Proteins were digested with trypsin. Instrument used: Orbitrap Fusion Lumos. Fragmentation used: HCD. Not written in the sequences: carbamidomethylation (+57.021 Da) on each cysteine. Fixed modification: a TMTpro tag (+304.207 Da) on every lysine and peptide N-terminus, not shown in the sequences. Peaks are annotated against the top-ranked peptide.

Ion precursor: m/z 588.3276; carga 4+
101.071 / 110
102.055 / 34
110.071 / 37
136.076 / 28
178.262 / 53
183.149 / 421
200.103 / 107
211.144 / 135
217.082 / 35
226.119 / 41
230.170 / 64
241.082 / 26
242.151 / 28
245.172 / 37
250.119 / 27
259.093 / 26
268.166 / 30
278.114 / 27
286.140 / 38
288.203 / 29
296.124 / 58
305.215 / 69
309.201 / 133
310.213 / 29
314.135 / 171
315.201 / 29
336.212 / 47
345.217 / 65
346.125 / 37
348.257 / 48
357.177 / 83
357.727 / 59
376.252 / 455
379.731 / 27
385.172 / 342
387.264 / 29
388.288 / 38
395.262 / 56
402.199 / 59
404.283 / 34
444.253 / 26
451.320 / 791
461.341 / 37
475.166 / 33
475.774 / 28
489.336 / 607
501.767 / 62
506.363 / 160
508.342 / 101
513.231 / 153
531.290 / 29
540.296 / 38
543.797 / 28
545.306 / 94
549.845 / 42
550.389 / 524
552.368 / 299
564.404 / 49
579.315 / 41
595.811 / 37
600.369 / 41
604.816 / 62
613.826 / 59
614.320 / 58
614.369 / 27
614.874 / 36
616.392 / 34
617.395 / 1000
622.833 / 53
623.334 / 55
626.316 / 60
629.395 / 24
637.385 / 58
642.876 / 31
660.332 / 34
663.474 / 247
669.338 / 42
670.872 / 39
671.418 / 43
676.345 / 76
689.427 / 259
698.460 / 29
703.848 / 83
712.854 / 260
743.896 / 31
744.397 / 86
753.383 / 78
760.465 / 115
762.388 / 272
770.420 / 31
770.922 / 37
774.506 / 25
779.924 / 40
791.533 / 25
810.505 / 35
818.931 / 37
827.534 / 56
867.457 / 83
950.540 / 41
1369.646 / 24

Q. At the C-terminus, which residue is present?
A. Lysine, written K.

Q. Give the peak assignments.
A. 451.32 [y1 +K], 552.37 [y2 +T], 689.43 [y3 +H], 345.22 [y3^2], 760.47 [y4 +A], 950.54 [y5 +W[+3.9949]], 475.77 [y5^2], 540.30 [y6^2 +E], 604.82 [y7^2 +E], 669.34 [y8^2 +E], 712.85 [y9^2 +S], 762.39 [y10^2 +V], 818.93 [y11^2 +I], 867.46 [y12^2 +P], 376.25 [b1 +A], 489.34 [b2 +L], 617.40 [b3 +Q], 827.53 [b5 +PI], 671.42 [y3-H2O], 336.21 [y3-H2O^2], 531.29 [y6-H2O^2], 595.81 [y7-H2O^2], 660.33 [y8-H2O^2], 703.85 [y9-H2O^2], 753.38 [y10-H2O^2], 600.37 [b3-NH3], 810.51 [b5-NH3], 348.26 [a1], 461.34 [a2], 183.15 [internal PI-CO], 211.14 [internal PI], 217.08 [internal SE], 226.12 [internal QP], 241.08 [internal EE-H2O], 242.15 [internal LQ], 259.09 [internal EE], 310.21 [internal PIV], 346.13 [internal SEE], 475.17 [internal SEEE], 101.07 [Q immonium], 102.06 [E immonium], 110.07 [H immonium], 305.22 [whole tag]

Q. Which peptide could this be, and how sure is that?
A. ALQPIVSEEEW[+3.9949]AHTK
Probability correct: 0.90
Competing matches: -

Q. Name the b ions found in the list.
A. b1, b2, b3 and b5.